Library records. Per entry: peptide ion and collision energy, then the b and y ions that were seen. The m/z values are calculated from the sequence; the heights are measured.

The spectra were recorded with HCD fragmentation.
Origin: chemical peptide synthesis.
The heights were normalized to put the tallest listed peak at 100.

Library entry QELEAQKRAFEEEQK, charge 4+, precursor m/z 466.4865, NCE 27
(535.9459 100) y13(3+)
(498.2512 66) y12(3+)
(455.2370 61) y11(3+)
(572.9445 22) b14(3+)
(682.3519 21) y11(2+)
(147.1128 21) y1
(578.9601 19) y14(3+)
(746.8732 15) y12(2+)
(582.8040 15) y9(2+)
(533.2566 12) y4
(404.2140 11) y3
(258.1085 10) b2
(730.3624 9) b12(2+)

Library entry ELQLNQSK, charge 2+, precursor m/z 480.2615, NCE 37
(476.2463 100) y4
(589.3304 91) y5
(147.1128 68) y1
(234.1448 63) y2
(362.2034 33) y3
(717.3890 28) y6
(243.1339 9) b2
(371.1925 8) b3

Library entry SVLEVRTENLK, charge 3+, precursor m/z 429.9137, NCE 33
(551.3168 100) y9(2+)
(147.1128 35) y1
(430.2534 29) y7(2+)
(187.1077 23) b2
(494.7747 20) y8(2+)
(260.1969 11) y2
(859.4996 10) y7
(988.5422 7) y8
(374.2398 5) y3
(604.3301 4) y5
(760.4312 4) y6
(600.8510 3) y10(2+)
(503.2824 3) y4
(380.7192 1) y6(2+)
(300.1918 1) b3

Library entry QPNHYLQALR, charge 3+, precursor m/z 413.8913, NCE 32
(487.2987 100) y4
(359.2401 73) y3
(175.1190 53) y1
(600.3828 50) y5
(288.2030 22) y2
(763.4461 18) y6
(450.7561 5) y7(2+)
(753.3679 3) b6
(900.5050 2) y7
(507.7776 2) y8(2+)
(477.2205 1) b4
(556.3040 1) y9(2+)
(300.6950 1) y5(2+)
(377.1876 1) b6(2+)
(1014.5479 1) y8

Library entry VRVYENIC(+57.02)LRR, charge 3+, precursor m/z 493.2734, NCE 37
(175.1190 100) y1
(761.3940 76) b6
(611.8217 73) y9(2+)
(647.3511 61) b5
(562.2875 46) y8(2+)
(518.3085 41) b4
(416.2345 31) y6(2+)
(256.1768 19) b2
(604.3348 16) y4
(652.3506 15) b10(2+)
(355.2452 12) b3
(874.4781 10) b7
(480.7558 9) y7(2+)
(222.6557 9) y3(2+)
(359.2130 8) y5(2+)
(324.1792 6) b5(2+)
(444.3041 6) y3
(302.6710 5) y4(2+)
(717.4188 4) y5
(381.2007 4) b6(2+)
(331.2201 4) y2
(1034.5088 3) b8
(831.4618 2) y6
(437.7427 2) b7(2+)
(166.1137 1) y2(2+)

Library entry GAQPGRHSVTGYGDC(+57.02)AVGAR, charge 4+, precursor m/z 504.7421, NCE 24
(303.1775 100) y3
(402.2459 89) y4
(692.3237 72) b14(2+)
(807.8575 53) b16(2+)
(473.2831 46) y5
(772.3390 41) b15(2+)
(634.8102 32) b13(2+)
(606.2994 31) b12(2+)
(201.6266 14) y4(2+)
(317.1605 11) y6(2+)
(524.7678 11) b11(2+)
(633.3137 10) y6
(461.8849 10) b14(3+)
(175.1190 9) y1
(129.0659 4) b2
(246.1561 4) y2
(496.2570 4) b10(2+)
(257.1244 3) b3
(515.2284 3) b15(3+)
(237.1452 3) y5(2+)
(890.4591 2) b9
(587.2812 2) y17(3+)
(445.7332 1) b9(2+)
(704.3587 1) b7
(791.3907 1) b8

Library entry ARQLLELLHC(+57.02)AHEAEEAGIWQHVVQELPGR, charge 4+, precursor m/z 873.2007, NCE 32
(798.4468 100) y7
(897.5153 55) y8
(1014.9996 49) b18(2+)
(329.1932 42) y3
(1071.5416 39) b19(2+)
(1034.5741 38) y9
(699.3784 37) y6
(786.4092 31) b13(2+)
(517.7907 31) y9(2+)
(442.2773 26) y4
(865.0958 24) b22(3+)
(677.0022 23) b18(3+)
(937.5829 23) b8
(1228.6106 21) b21(2+)
(898.1186 20) b23(3+)
(950.9703 19) b16(2+)
(617.8399 17) b10(2+)
(721.8879 17) b12(2+)
(571.3198 16) y5
(886.4490 15) b15(2+)
(821.9277 14) b14(2+)
(986.4889 13) b17(2+)
(175.1190 13) y1
(653.3585 13) b11(2+)
(674.8597 13) y11(2+)
(1024.5134 12) y18(2+)
(959.9921 12) y17(2+)
(1162.6327 12) y10
(1164.5813 11) b20(2+)
(711.4148 11) b6
(537.8246 11) b9(2+)
(824.4988 10) b7
(1074.6418 9) b9
(1348.7120 9) y11
(806.0536 9) y21(3+)
(634.3160 9) b16(3+)
(931.1414 8) b24(3+)
(819.4095 8) b21(3+)
(795.4310 8) y14(2+)
(851.7399 7) y22(3+)
(1045.5328 7) y27(3+)
(1093.0428 7) y19(2+)
(657.9950 6) b17(3+)
(1128.5614 6) y20(2+)
(1054.5365 6) b27(3+)
(776.7233 6) b20(3+)
(591.3018 5) b15(3+)
(1305.7096 5) b11
(759.9124 5) y13(2+)
(1016.8418 5) b26(3+)
(1208.5768 4) y21(2+)
(232.1404 4) y2
(581.8200 4) y10(2+)
(729.0310 4) y19(3+)
(859.9523 4) y15(2+)
(714.6968 3) b19(3+)
(228.1455 3) b2
(412.7531 3) b7(2+)
(683.3447 2) y18(3+)

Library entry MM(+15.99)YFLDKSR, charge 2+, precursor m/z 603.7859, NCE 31
(928.4887 100) y7
(765.4254 49) y6
(279.0832 36) b2
(618.3569 34) y5
(390.2459 27) y3
(505.2729 19) y4
(538.2657 17) y8(2+)
(464.7480 15) y7(2+)
(442.1465 12) b3
(175.1190 7) y1
(262.1510 5) y2
(1075.5240 5) y8
(383.2163 5) y6(2+)
(589.2149 3) b4
(309.6821 1) y5(2+)

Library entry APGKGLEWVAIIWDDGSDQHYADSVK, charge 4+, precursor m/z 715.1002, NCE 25
(811.8395 100) y14(2+)
(868.3815 54) y15(2+)
(718.7999 38) y13(2+)
(505.2769 26) b10(2+)
(960.4421 24) y17(2+)
(924.9236 22) y16(2+)
(561.8190 20) b11(2+)
(1009.5466 19) b10
(839.4410 14) b8
(469.7584 13) b9(2+)
(661.2864 12) y12(2+)
(579.2568 11) y15(3+)
(1122.6306 10) b11
(938.5094 9) b9
(618.3610 7) b12(2+)
(653.3617 6) b7
(420.2242 6) b8(2+)
(711.4006 5) b13(2+)
(603.7729 5) y11(2+)
(333.2133 4) y3
(541.5621 4) y14(3+)
(682.3406 3) y6
(819.3995 3) y7
(947.4581 3) y8
(147.1128 3) y1
(1235.7147 2) b12
(519.2773 2) y5
(616.9515 2) y16(3+)
(1436.5924 2) y13
(354.2136 2) b4
(1206.5386 2) y11
(955.9678 2) b18(2+)
(835.3958 2) y22(3+)
(524.3191 1) b6
(169.0972 1) b2
(448.2402 1) y4
(768.9141 1) b14(2+)
(640.6305 1) y17(3+)